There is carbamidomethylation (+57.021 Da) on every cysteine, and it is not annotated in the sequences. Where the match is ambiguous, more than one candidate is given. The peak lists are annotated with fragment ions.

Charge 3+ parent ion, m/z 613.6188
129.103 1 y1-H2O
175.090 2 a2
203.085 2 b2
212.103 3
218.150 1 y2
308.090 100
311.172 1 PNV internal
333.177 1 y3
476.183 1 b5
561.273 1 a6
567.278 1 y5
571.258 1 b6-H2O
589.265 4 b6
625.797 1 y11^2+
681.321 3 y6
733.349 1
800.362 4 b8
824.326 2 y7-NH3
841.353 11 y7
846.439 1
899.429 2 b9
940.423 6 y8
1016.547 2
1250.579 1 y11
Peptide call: MAASDLPNVVCNSFDAK (near certain)
Calculated mass: 1837.8339 Da
Intensity explained: 30%
Bond coverage: 10 of 16
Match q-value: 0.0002
Organism: Ixodes scapularis

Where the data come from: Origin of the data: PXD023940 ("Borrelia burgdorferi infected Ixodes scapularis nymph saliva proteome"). Recorded for this sample: organism: Ixodes scapularis; material: saliva. The protein sample was treated with trypsin for digestion. The spectra were recorded on Q Exactive.